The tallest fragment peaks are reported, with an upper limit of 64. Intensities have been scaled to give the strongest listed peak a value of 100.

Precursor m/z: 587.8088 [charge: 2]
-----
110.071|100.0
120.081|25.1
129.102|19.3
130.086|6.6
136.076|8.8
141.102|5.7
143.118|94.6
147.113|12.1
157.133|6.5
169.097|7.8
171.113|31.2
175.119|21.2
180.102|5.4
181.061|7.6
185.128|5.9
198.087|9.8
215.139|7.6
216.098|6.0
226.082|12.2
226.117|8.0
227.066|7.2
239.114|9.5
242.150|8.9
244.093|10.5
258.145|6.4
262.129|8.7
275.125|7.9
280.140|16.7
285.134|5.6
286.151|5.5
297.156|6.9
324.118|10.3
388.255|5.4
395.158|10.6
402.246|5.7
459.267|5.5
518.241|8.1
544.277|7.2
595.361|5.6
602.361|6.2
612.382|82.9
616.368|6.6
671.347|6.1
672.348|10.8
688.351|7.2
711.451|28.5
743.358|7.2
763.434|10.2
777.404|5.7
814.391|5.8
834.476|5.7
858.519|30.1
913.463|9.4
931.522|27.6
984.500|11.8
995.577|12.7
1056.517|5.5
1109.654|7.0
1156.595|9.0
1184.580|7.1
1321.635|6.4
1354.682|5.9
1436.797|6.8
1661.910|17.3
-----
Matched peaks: y(1) +K = 147.113 | y(3) +IQ = 388.255 | y(5) +VE = 616.368 | y(6) +F = 763.434 | y(7) +A = 834.476 | y(8) +P = 931.522 | b(2) +QD = 244.093 | y(1)-H2O = 129.102 | y(1)-NH3 = 130.086 | y(2)-NH3 = 258.145 | b(2)-H2O = 226.082 | b(2)-NH3 = 227.066 | b(3)-NH3 = 324.118 | b(4)-NH3 = 395.158 | a(2) = 216.098 | immonium F = 120.081
Proposed peptide: QDPAFVEIQK 99%
Elemental formula: C53H83N13O17
Calculated monoisotopic mass: 1173.6030 Da
Precursor error: +0.1 ppm
Intensity explained: 20%
Bond coverage: 6 of 9
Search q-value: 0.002
Precursor neutral mass: 1173.603 Da
Order not fixed by the main ion series: Q1-D2, V6-E7, I8-Q9

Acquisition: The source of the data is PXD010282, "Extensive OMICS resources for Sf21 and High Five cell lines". The study's record names Spodoptera frugiperda and Trichoplusia ni. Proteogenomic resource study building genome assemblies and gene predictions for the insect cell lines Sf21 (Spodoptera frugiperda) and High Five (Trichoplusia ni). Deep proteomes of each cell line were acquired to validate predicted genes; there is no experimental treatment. Peptides were generated by digestion with trypsin. Fragment m/z values are singly charged equivalents where a charge could be assigned, and as recorded otherwise.